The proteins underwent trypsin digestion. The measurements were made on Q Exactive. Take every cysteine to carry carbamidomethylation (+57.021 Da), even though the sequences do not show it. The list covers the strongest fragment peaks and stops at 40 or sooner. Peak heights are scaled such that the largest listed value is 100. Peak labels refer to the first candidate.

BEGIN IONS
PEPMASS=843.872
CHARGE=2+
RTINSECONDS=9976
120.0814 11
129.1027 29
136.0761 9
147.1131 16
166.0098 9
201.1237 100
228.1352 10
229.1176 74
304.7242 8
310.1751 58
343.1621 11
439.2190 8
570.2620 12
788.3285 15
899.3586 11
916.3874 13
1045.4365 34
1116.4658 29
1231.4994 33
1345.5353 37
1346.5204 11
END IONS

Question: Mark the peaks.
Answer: 129.1027 -> y1-H2O, 136.0761 -> Y immonium, 147.1131 -> y1, 201.1237 -> a2, 228.1352 -> LN internal, 229.1176 -> b2, 310.1751 -> y2, 343.1621 -> LND internal, 439.2190 -> y3, 570.2620 -> y4, 788.3285 -> y6, 899.3586 -> y7-NH3, 916.3874 -> y7, 1045.4365 -> y8, 1116.4658 -> y9, 1231.4994 -> y10, 1345.5353 -> y11

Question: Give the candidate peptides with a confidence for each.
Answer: DLLNDAEQSMMEYK
Certainty: confident

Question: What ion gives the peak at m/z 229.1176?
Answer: Peak m/z 229.1176 -> b2: the first 2 residues (DL), charge 1+.